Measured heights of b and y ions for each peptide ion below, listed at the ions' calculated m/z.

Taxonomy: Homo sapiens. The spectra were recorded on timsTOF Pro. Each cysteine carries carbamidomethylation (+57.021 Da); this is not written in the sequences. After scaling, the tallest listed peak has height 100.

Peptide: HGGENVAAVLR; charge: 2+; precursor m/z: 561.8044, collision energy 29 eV
mz 495.195 | ab 28 | label b5+,
mz 529.346 | ab 23 | label y5+,
mz 594.263 | ab 57 | label b6+,
mz 628.414 | ab 59 | label y6+,
mz 736.337 | ab 10 | label b8+,
mz 742.457 | ab 10 | label y7+,
mz 835.406 | ab 63 | label b9+,
mz 871.500 | ab 100 | label y8+,
mz 928.521 | ab 10 | label y9+,
mz 948.490 | ab 12 | label b10+,
mz 985.543 | ab 20 | label y10+

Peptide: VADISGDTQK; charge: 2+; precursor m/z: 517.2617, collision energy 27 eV
mz 286.140 | ab 72 | label b3+,
mz 376.219 | ab 46 | label y3+,
mz 491.246 | ab 33 | label y4+,
mz 548.267 | ab 43 | label y5+,
mz 635.299 | ab 100 | label y6+,
mz 748.384 | ab 8 | label y7+,
mz 863.411 | ab 78 | label y8+,
mz 934.448 | ab 9 | label y9+

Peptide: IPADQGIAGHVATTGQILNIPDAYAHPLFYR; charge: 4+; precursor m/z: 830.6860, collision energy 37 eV
mz 397.208 | ab 54 | label b4+,
mz 480.749 | ab 82 | label b10++,
mz 485.251 | ab 18 | label y3+,
mz 525.267 | ab 32 | label b5+,
mz 530.283 | ab 70 | label b11++,
mz 565.801 | ab 36 | label b12++,
mz 582.288 | ab 68 | label b6+,
mz 598.335 | ab 59 | label y4+,
mz 675.336 | ab 21 | label y11++,
mz 695.372 | ab 26 | label b7+,
mz 695.388 | ab 69 | label y5+,
mz 731.878 | ab 22 | label y12++,
mz 759.389 | ab 56 | label b16++,
mz 766.409 | ab 32 | label b8+,
mz 815.931 | ab 15 | label b17++,
mz 823.431 | ab 47 | label b9+,
mz 845.441 | ab 54 | label y14++,
mz 872.473 | ab 41 | label b18++,
mz 901.983 | ab 100 | label y15++,
mz 903.484 | ab 56 | label y7+,
mz 986.037 | ab 74 | label b20++,
mz 1066.547 | ab 8 | label y8+,
mz 1095.571 | ab 8 | label y19++,
mz 1137.584 | ab 9 | label y9+,
mz 1349.664 | ab 44 | label y11+,
mz 1462.748 | ab 44 | label y12+,
mz 1576.791 | ab 18 | label y13+

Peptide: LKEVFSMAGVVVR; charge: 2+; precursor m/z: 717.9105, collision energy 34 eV
mz 242.186 | ab 5 | label b2+,
mz 274.187 | ab 19 | label y2+,
mz 371.229 | ab 24 | label b3+,
mz 373.256 | ab 38 | label y3+,
mz 470.297 | ab 100 | label b4+,
mz 472.324 | ab 19 | label y4+,
mz 529.346 | ab 30 | label y5+,
mz 600.383 | ab 7 | label y6+,
mz 617.366 | ab 28 | label b5+,
mz 704.398 | ab 11 | label b6+,
mz 731.423 | ab 21 | label y7+,
mz 818.455 | ab 67 | label y8+,
mz 835.438 | ab 13 | label b7+,
mz 906.475 | ab 13 | label b8+,
mz 963.497 | ab 15 | label b9+,
mz 965.524 | ab 39 | label y9+,
mz 1062.565 | ab 15 | label b10+,
mz 1064.592 | ab 31 | label y10+,
mz 1161.634 | ab 11 | label b11+,
mz 1193.635 | ab 39 | label y11+,
mz 1321.730 | ab 31 | label y12+

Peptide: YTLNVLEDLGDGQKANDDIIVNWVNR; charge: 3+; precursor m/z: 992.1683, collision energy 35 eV
mz 265.118 | ab 92 | label b2+,
mz 492.245 | ab 85 | label b4+,
mz 591.314 | ab 100 | label b5+,
mz 679.347 | ab 42 | label y11++,
mz 688.353 | ab 19 | label y5+,
mz 704.398 | ab 77 | label b6+,
mz 714.865 | ab 77 | label y12++,
mz 787.421 | ab 62 | label y6+,
mz 833.440 | ab 91 | label b7+,
mz 866.431 | ab 83 | label b16++,
mz 923.945 | ab 77 | label b17++,
mz 957.477 | ab 81 | label y17++,
mz 981.458 | ab 81 | label b18++,
mz 1014.019 | ab 38 | label y18++,
mz 1038.000 | ab 45 | label b19++,
mz 1071.532 | ab 75 | label y19++,
mz 1094.542 | ab 77 | label b20++,
mz 1128.616 | ab 60 | label y9+,
mz 1136.054 | ab 75 | label y20++,
mz 1144.076 | ab 66 | label b21++,
mz 1192.596 | ab 66 | label y21++,
mz 1299.151 | ab 92 | label y23++,
mz 1355.693 | ab 60 | label y24++,
mz 1357.686 | ab 17 | label y11+,
mz 1418.680 | ab 49 | label b13+

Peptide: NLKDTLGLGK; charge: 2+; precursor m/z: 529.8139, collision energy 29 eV
mz 317.218 | ab 70 | label y3+,
mz 374.240 | ab 26 | label y4+,
mz 471.256 | ab 51 | label b4+,
mz 588.372 | ab 52 | label y6+,
mz 685.388 | ab 81 | label b6+,
mz 703.398 | ab 100 | label y7+,
mz 742.409 | ab 42 | label b7+,
mz 831.493 | ab 26 | label y8+,
mz 855.493 | ab 65 | label b8+,
mz 912.515 | ab 48 | label b9+